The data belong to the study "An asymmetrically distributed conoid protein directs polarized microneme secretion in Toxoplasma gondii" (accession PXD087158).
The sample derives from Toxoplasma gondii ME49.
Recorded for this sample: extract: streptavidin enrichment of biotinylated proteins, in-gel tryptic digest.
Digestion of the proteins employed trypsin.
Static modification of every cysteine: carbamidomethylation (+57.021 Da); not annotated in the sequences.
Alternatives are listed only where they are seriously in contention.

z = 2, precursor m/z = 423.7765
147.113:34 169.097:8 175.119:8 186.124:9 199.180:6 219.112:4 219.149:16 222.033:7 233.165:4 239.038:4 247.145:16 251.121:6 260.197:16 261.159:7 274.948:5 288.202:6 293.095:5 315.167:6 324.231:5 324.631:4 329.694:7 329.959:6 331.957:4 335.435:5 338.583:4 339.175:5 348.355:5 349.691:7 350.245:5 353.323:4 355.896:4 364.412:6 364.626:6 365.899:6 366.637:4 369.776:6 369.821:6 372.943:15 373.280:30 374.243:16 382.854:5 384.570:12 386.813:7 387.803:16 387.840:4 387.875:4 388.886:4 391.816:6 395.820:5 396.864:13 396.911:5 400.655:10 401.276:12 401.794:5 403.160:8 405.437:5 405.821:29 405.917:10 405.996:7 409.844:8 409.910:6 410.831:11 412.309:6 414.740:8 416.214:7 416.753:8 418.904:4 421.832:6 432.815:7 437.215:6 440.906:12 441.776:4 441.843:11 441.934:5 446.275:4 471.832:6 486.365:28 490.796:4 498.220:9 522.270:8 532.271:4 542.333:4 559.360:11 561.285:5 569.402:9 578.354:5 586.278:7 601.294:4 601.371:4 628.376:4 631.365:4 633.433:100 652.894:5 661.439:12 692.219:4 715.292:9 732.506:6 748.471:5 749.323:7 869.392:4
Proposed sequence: GGVFLLLK
Chance of being right: 0.99
Modified residues: none; Elemental formula: C42H71N9O9; Precursor mass error: +1.1 ppm; Matched intensity: 27%; Stretches of unproven order: none
Fragment ions:
| m/z | ion |
|---|---|
| 147.113 | y1 |
| 260.197 | y2 |
| 373.280 | y3 |
| 486.365 | y4 |
| 633.433 | y5 |
| 732.506 | y6 |
| 186.124 | a3 |
| 374.243 | internal FLL |